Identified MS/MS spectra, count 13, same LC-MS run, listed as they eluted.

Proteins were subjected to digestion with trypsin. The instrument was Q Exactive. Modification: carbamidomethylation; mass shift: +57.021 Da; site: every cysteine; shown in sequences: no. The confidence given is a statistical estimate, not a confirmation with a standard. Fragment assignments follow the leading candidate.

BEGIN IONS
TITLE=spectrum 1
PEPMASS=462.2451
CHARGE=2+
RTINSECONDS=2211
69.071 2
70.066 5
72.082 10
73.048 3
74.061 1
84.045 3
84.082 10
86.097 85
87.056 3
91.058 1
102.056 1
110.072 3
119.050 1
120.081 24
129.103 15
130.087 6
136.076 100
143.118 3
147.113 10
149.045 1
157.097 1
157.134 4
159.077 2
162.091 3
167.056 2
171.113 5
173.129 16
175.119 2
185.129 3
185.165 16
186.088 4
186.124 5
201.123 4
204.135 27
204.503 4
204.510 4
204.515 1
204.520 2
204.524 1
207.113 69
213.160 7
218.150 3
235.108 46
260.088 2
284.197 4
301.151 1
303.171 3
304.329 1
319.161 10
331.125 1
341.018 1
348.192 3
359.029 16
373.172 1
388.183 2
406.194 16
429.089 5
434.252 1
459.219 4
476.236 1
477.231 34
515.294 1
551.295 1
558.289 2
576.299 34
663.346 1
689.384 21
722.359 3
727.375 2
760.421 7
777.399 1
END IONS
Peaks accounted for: y1 +K (147.113); y2 +G (204.135); y3 +D (319.161); y4 +S (406.194); y5 +A (477.231); y6 +V (576.299); y7 +I (689.384); y8 +A (760.421); b2 +YA (235.108); b3 +I (348.192); y1-H2O (129.103); y1-NH3 (130.087); y2-H2O (186.124); y3-H2O (301.151); y4-H2O (388.183); y5-H2O (459.219); y6-H2O (558.289); a2 (207.113); int. VA-CO (143.118); int. AI-CO (157.134); int. AS (159.077); int. VA (171.113); int. AI (185.129); int. IV-CO (185.165); int. IV (213.160); int. SDG (260.088); int. AIV (284.197); int. ASDG (331.125); int. VASD (373.172); imm V (72.082); imm K-NH3 (84.082); imm L/I (86.097); imm Y (136.076)
Interpretation: YAIVASDGK
Match probability: 0.99

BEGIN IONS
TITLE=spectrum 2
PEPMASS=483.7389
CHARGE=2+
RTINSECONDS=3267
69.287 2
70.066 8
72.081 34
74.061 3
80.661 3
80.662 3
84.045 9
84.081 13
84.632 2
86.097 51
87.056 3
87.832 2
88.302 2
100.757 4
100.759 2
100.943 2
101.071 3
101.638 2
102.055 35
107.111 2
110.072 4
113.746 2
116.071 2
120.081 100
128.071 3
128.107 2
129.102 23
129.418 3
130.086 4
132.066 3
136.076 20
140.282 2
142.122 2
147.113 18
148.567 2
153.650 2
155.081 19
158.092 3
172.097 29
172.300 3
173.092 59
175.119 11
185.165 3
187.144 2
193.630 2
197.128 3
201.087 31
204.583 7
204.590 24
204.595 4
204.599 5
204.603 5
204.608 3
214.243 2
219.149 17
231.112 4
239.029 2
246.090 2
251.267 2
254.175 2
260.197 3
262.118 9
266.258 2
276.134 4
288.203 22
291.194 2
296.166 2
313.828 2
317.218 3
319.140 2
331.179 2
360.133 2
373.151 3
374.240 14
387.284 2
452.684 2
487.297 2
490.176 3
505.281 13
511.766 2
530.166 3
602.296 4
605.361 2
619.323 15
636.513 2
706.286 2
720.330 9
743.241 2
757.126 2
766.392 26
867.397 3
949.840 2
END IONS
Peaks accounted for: y1 +K (147.113); y2 +I (260.197); y3 +G (317.218); y4 +G (374.240); y5 +M (505.281); y6 +N (619.323); y7 +F (766.392); b2 +AE (201.087); y1-H2O (129.102); y1-NH3 (130.086); y6-NH3 (602.296); a2 (173.092); int. NM (246.090); int. FN (262.118); int. NMGG (360.133); imm E-H2O (84.045); imm K-NH3 (84.081); imm L/I (86.097); imm N (87.056); imm E (102.055); imm F (120.081)
Interpretation: AEFNMGGIK
Match probability: 0.99

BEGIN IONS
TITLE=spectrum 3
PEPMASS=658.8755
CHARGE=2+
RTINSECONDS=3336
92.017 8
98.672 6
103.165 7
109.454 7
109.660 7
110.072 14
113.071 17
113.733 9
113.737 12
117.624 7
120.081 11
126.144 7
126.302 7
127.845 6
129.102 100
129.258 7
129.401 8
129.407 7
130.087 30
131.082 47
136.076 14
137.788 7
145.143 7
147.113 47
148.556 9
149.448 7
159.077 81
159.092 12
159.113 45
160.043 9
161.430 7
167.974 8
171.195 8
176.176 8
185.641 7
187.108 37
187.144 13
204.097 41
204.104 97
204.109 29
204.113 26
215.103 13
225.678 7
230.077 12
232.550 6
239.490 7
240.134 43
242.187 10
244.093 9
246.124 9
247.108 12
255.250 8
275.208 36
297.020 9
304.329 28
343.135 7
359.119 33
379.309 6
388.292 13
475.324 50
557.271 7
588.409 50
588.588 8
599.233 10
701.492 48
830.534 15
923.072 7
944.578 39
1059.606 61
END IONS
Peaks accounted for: y1 +K (147.113); y2 +K (275.208); y3 +L (388.292); y4 +S (475.324); y5 +L (588.409); y6 +I (701.492); y7 +E (830.534); y8 +N (944.578); y9 +D (1059.606); b2 +AS (159.077); y1-H2O (129.102); y1-NH3 (130.087); b3-H2O (240.134); b6-NH3 (599.233); a2 (131.082); int. SV-CO (159.113); int. SV (187.108); int. VD (215.103); int. DN (230.077); int. LK (242.187); int. NE (244.093); int. DNE (359.119)
Interpretation: ASVDNEILSLKK
Match probability: 0.99

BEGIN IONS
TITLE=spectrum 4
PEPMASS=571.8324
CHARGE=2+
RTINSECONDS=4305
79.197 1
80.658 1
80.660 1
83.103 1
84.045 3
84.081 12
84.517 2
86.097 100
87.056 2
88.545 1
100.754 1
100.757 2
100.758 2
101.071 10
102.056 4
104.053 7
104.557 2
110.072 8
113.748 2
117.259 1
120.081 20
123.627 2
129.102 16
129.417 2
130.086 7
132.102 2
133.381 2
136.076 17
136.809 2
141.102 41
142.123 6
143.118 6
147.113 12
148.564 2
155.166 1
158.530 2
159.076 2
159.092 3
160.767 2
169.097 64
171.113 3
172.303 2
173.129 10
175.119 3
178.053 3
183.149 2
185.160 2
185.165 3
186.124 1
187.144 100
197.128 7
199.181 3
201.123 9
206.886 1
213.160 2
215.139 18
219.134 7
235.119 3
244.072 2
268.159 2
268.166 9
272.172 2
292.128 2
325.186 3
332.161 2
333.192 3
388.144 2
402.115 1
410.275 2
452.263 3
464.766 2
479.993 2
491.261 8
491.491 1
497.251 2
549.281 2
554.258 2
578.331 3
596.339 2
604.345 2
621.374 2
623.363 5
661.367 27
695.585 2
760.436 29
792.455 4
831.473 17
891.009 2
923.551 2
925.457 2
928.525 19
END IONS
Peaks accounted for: y1 +K (147.113); y2 +W (333.192); y4 +GT (491.261); y5 +L (604.345); y6 +G (661.367); y7 +V (760.436); y8 +A (831.473); y9 +P (928.525); y9²⁺ (464.766); b2 +TI (215.139); y1-H2O (129.102); y1-NH3 (130.086); b2-H2O (197.128); b9-H2O (792.455); a2 (187.144); int. PA-CO (141.102); int. AV-CO (143.118); int. GT (159.076); int. PA (169.097); int. AV (171.113); int. PAV (268.166); int. PAVG (325.186); imm K-NH3 (84.081); imm L/I (86.097); imm W (159.092)
Interpretation: TIPAVGLGTWK
Match probability: 0.99

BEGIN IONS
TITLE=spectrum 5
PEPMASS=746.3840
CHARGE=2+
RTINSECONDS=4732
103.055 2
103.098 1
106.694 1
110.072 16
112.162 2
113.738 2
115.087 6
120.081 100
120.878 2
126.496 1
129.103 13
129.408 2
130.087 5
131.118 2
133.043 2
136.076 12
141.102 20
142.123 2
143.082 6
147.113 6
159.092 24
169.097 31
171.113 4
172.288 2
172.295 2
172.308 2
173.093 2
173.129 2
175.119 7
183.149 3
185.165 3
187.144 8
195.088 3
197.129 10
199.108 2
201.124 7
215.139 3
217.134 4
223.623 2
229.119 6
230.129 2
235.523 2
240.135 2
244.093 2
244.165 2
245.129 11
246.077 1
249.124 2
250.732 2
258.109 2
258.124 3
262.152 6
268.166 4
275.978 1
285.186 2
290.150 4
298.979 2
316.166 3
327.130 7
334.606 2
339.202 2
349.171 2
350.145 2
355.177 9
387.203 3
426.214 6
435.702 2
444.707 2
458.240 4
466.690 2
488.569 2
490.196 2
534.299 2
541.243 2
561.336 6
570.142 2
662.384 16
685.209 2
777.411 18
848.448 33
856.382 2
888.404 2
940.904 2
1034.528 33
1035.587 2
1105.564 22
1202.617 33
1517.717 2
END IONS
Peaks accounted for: y1 +R (175.119); y2 +S (262.152); y5 +SIV (561.336); y6 +T (662.384); y7 +D (777.411); y8 +A (848.448); y9 +W (1034.528); y10 +A (1105.564); y11 +P (1202.617); b2 +AA (143.082); b3 +F (290.150); b4 +P (387.203); b5 +A (458.240); a2 (115.087); int. PA-CO (141.102); int. PA (169.097); int. SI-CO (173.129); int. SI (201.124); int. FP-CO (217.134); int. AW-CO (230.129); int. FP (245.129); int. AW (258.124); int. AFP (316.166); int. PAW (355.177); int. PAWA (426.214); int. PAWAD (541.243); imm F (120.081); imm W (159.092)
Interpretation: AAFPAWADTSIVSR
Match probability: 0.99

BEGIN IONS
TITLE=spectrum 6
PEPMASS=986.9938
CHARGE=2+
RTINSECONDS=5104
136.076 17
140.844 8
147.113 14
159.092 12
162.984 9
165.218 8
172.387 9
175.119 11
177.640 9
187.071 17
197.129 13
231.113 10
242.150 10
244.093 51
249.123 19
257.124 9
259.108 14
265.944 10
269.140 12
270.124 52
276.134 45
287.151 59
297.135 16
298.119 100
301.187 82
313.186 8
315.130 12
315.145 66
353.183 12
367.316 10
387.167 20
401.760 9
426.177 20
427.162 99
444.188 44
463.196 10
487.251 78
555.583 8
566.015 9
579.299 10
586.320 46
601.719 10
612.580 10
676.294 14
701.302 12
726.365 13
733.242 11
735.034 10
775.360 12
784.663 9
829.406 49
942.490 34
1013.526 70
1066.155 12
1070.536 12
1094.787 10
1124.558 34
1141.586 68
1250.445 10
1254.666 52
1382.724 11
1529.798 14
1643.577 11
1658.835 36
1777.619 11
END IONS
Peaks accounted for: y1 +K (147.113); y3 +GP (301.187); y5 +GE (487.251); y6 +V (586.320); y8 +NE (829.406); y9 +I (942.490); y10 +A (1013.526); y11 +Q (1141.586); y12 +I (1254.666); y13 +Q (1382.724); y14 +F (1529.798); y15 +E (1658.835); b2 +QW (315.145); b3 +E (444.188); y11-NH3 (1124.558); b2-H2O (297.135); b2-NH3 (298.119); b3-H2O (426.177); b3-NH3 (427.162); b5-H2O (701.302); a2 (287.151); int. GE (187.071); int. QI (242.150); int. NE (244.093); int. FQ (276.134); int. IQA (313.186); int. WEF (463.196); imm W (159.092)
Interpretation: QWEFQIQAINEVGEGPK
Match probability: 0.99

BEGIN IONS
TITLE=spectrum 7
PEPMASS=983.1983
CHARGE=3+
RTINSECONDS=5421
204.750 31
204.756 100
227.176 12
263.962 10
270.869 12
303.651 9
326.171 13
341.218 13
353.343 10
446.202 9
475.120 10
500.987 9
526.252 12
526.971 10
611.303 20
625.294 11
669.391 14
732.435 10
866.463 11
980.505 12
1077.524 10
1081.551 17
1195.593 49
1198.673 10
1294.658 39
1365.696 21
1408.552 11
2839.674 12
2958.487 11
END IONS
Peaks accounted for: y5 (611.303); y8 +AAL (866.463); y9 +N (980.505); y10 +T (1081.551); y11 +N (1195.593); y12 +V (1294.658); y13 +A (1365.696); b6 (669.391); int. PVE (326.171); int. PVEAE (526.252)
Interpretation: KLGEQLKPVEAEFLAVNTNAALSTFEK
Match probability: 0.90

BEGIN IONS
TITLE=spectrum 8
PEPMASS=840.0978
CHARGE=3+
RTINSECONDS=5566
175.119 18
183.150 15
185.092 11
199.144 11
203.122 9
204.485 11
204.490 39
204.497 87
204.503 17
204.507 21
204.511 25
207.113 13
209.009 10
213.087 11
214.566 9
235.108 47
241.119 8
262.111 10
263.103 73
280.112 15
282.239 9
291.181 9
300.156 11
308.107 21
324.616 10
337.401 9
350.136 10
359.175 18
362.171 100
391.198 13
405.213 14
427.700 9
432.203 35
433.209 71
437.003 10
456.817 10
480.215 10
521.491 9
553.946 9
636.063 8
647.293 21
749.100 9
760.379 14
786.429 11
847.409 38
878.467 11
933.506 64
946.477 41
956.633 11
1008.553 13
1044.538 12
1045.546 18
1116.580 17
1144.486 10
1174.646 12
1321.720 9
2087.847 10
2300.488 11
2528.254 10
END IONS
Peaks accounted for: y1 +R (175.119); y3 +PC (432.203); y5 +TN (647.293); y6 +L (760.379); y7 +S (847.409); y8 +V (946.477); y9 +V (1045.546); y10 +A (1116.580); b2 +DF (263.103); b3 +V (362.171); b4 +A (433.209); a2 (235.108); a4 (405.213); int. VV (199.144)
Interpretation: DFVAYPLSGPGGQIAVVSLTNPCR
Match probability: 0.90

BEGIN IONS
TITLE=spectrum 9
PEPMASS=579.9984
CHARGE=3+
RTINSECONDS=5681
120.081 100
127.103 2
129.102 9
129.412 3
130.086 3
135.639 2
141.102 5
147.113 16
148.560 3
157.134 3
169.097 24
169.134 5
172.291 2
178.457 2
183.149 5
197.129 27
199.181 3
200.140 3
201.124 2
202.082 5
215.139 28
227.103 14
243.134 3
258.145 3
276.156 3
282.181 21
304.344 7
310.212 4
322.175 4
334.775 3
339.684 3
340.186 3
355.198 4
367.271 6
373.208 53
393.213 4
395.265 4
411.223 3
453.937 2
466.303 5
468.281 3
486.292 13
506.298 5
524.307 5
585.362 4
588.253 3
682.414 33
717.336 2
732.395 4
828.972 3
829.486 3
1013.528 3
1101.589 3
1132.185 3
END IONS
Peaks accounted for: y1 +K (147.113); y2 +E (276.156); y3 +P (373.208); y4 +L (486.292); y5 +V (585.362); y6 +P (682.414); y7 +F (829.486); y10 +ASN (1101.589); b2 +EL (243.134); b3 +P (340.186); b4 +A (411.223); b5 +L (524.307); y1-H2O (129.102); y1-NH3 (130.086); y2-H2O (258.145); y3-H2O (355.198); y4-H2O (468.281); y9-NH3 (1013.528); b3-H2O (322.175); b4-H2O (393.213); b5-H2O (506.298); a2 (215.139); int. PA-CO (141.102); int. PA (169.097); int. PV-CO (169.134); int. PV (197.129); int. SN (202.082); int. PE (227.103); int. LPA (282.181); int. PVL (310.212); int. LPAL (395.265); int. PALIA (466.303); imm F (120.081)
Interpretation: ELPALIASNFPVLPEK
Match probability: 0.99

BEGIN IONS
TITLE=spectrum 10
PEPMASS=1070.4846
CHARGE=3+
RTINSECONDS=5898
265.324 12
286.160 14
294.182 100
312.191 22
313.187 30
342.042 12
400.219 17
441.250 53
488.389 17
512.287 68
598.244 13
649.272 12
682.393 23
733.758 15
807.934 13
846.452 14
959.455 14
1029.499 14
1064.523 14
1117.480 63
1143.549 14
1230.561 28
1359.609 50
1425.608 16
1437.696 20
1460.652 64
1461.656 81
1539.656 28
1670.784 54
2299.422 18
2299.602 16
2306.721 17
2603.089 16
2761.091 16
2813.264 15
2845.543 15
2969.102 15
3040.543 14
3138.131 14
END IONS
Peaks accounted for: y2 +FK (294.182); y3 +F (441.250); y4 +A (512.287); y5²⁺ +I (313.187); y6 +G (682.393); y9 +CCD (1117.480); y10 +L (1230.561); y11 +E (1359.609); y12 +T (1460.652); y14 +PL (1670.784); b4 (400.219); b13 (1425.608); b14 +N (1539.656); int. PLT (312.191); y12 M+1 (1461.656)
Interpretation: SPSKPVCCGTTSYNPLTELCCDGIAFFK
Match probability: 0.90

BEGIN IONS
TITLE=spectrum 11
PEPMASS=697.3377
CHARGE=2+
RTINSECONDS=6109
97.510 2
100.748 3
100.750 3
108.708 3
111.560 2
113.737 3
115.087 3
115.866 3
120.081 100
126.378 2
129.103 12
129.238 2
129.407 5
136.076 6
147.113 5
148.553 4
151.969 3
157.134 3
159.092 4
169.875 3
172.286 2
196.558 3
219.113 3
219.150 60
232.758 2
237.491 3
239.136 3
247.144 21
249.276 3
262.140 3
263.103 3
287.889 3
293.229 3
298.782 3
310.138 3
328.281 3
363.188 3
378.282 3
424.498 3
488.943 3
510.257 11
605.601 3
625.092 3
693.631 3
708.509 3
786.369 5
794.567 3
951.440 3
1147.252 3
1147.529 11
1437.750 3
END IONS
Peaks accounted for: y1 +K (147.113); y2 +D (262.140); y3 +T (363.188); y4 +F (510.257); y6 +FE (786.369); y9 +FDV (1147.529); b2 +FV (247.144); y1-H2O (129.103); a2 (219.150); int. FD (263.103); imm F (120.081)
Interpretation: FVFDVFEFTDK
Match probability: 0.99

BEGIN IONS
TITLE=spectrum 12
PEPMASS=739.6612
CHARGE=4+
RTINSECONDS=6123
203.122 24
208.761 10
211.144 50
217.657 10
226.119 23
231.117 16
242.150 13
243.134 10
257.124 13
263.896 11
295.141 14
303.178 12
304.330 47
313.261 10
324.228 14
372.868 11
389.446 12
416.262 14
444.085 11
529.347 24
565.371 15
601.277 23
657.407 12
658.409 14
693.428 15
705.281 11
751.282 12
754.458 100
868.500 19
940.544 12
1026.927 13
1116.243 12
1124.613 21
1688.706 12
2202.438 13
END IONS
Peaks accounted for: y2 +QR (303.178); y3 +L (416.262); y4 +L (529.347); y5 +Q (657.407); y6 +P (754.458); y7 +N (868.500); y10 +GQA (1124.613); b2 +MV (231.117); b5 +QQN (601.277); a2 (203.122); int. LP (211.144); int. PQ (226.119); int. LQ (242.150); int. QQ (257.124); int. LPL (324.228); int. PLLLQ (565.371); int. PLLLQQ (693.428)
Interpretation: MVQQNPQSLPLLLQQLGQANPQLLQR
Match probability: 0.90

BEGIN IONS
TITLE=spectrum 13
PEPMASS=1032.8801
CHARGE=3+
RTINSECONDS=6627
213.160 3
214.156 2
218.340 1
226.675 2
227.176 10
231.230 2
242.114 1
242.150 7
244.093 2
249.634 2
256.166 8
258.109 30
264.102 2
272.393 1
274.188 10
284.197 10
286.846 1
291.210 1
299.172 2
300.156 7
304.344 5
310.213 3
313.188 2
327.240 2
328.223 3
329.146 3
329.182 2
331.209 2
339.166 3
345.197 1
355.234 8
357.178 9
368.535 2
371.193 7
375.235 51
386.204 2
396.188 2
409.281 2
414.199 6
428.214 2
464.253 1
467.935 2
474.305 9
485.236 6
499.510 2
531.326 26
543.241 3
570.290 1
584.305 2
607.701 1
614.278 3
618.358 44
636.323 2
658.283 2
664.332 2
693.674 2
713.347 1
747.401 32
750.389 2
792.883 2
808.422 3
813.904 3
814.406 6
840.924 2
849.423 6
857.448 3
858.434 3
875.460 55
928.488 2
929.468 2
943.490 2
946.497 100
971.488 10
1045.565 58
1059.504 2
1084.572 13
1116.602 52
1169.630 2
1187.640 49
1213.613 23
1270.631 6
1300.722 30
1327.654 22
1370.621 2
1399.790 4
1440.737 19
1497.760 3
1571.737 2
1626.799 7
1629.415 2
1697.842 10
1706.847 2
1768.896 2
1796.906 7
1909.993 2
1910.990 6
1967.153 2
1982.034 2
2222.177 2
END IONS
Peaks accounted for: y2 +VR (274.188); y3 +T (375.235); y4 +V (474.305); y5 +G (531.326); y6 +S (618.358); y7 +E (747.401); y8 +Q (875.460); y9 +A (946.497); y10 +V (1045.565); y11 +A (1116.602); y12 +A (1187.640); y13 +L (1300.722); y14 +V (1399.790); b2 +IL (227.176); b3 +T (328.223); b7 (808.422); b8 +Y (971.488); b9 +L (1084.572); b10 +E (1213.613); b11 +G (1270.631); b12 +G (1327.654); b12²⁺ (664.332); b13 +L (1440.737); b14 +G (1497.760); b15 +E (1626.799); b15²⁺ (813.904); b16 +A (1697.842); b16²⁺ (849.423); b17 +V (1796.906); b18 +L (1909.993); b22 (2222.177); y8-H2O (857.448); y8-NH3 (858.434); y9-H2O (928.488); y9-NH3 (929.468); y12-H2O (1169.630); b3-H2O (310.213); b4-H2O (409.281); a8 (943.490); int. VL (213.160); int. AAV (242.150); int. EGG (244.093); int. LAA (256.166); int. QE (258.109); int. AVL (284.197); int. VAQ (299.172); int. LEG (300.156); int. AAVA (313.188); int. AQE (329.146); int. AVLA (355.234); int. LEGG (357.178); int. LGEA (371.193); int. VAQE (428.214)
Interpretation: ILTVEDHYLEGGLGEAVLAAVAQESGVTVR
Match probability: 0.99